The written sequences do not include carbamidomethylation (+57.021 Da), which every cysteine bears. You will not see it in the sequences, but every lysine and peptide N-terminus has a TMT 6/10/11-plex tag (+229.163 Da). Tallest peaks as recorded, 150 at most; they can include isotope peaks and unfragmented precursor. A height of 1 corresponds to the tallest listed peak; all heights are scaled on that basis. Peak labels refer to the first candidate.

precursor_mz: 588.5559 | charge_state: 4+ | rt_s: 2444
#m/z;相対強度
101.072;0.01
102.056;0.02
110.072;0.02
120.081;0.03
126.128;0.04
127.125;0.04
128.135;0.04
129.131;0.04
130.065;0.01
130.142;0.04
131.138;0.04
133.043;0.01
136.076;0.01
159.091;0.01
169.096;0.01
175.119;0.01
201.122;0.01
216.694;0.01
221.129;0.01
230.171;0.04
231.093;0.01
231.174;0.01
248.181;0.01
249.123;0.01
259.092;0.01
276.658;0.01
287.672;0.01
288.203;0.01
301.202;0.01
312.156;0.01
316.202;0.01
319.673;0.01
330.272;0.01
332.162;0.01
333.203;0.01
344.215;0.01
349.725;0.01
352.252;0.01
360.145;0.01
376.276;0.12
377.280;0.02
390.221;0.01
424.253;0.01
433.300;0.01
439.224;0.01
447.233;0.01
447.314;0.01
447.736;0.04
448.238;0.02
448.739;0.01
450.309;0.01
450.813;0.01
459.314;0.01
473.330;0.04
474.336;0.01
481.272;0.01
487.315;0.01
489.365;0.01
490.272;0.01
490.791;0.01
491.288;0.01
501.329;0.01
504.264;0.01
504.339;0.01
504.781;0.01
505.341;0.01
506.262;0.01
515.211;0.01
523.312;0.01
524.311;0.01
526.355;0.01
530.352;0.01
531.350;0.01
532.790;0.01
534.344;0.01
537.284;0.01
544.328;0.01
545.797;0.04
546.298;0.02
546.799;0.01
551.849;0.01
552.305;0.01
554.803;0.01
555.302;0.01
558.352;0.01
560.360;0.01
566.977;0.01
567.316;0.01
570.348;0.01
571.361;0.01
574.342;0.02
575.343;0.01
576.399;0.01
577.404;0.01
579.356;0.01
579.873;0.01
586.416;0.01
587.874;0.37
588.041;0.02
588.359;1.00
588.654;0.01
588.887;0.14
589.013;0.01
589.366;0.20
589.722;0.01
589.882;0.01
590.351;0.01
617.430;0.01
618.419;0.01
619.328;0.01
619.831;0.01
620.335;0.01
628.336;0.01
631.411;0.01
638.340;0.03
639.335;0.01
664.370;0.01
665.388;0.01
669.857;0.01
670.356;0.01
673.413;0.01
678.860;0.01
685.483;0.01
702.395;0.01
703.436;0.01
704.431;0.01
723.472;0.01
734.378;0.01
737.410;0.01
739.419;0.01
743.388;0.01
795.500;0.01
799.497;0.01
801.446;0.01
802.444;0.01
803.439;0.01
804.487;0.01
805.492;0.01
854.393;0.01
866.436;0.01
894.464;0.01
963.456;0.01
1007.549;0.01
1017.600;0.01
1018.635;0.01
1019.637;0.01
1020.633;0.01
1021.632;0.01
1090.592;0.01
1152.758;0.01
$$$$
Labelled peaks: {"376.276": "y1", "230.171": "tag ion", "127.125": "reporter", "447.736": "b7²⁺", "130.142": "reporter", "131.138": "reporter", "545.797": "b9-H2O²⁺", "126.128": "reporter", "128.135": "reporter", "129.131": "reporter", "120.081": "F immonium", "638.340": "y3", "574.342": "y3-CH4SO", "546.298": "b9-H2O²⁺ M+1", "102.056": "E immonium", "377.280": "y1 M+1", "110.072": "H immonium", "448.238": "b7²⁺ M+1", "554.803": "b9²⁺", "523.312": "y2", "459.314": "y2-CH4SO", "669.857": "b11-H2O²⁺", "555.302": "b9²⁺ M+1", "670.356": "b11-H2O²⁺ M+1", "546.799": "b9-H2O²⁺ M+2", "552.305": "b4", "894.464": "b7", "319.673": "y3²⁺", "287.672": "y3-CH4SO²⁺", "390.221": "b6²⁺", "575.343": "y3-CH4SO M+1", "276.658": "b4²⁺", "619.328": "b10-H2O²⁺", "665.388": "b5", "673.413": "y4-CH4SO", "737.410": "y4", "1007.549": "b8", "524.311": "y2 M+1", "448.739": "b7²⁺ M+2", "333.203": "b5²⁺", "734.378": "b12-H2O²⁺", "231.174": "tag ion M+1", "628.336": "b10²⁺", "221.129": "TF-CO internal", "249.123": "TF internal", "424.253": "b2", "619.831": "b10-H2O²⁺ M+1", "259.092": "EE internal", "620.335": "b10-H2O²⁺ M+2", "481.272": "b3", "1090.592": "b9-H2O", "743.388": "b12²⁺", "439.224": "b7-NH3²⁺", "678.860": "b11²⁺"}
Plausible peptides: {"GHGALNDLTFTEEVDM[Oxidation]K": 0.99}
Mods: oxidation on M16 | Calculated monoisotopic mass: 2350.1881 Da | Mass error: +2.7 ppm | Intensity explained: 27% | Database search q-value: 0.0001 | Protein match: Inter-alpha-trypsin inhibitor heavy chain H3 (Itih3, Q63416) | Precursor neutral mass: 2350.194 Da | Residues whose order the peaks leave open: G1-H2

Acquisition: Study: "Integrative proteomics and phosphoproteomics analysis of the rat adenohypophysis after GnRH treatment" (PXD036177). The sample analysed here came from Rattus norvegicus. Enzyme used for proteolysis: trypsin. The spectra come from Q Exactive HF, and fragmentation was by HCD.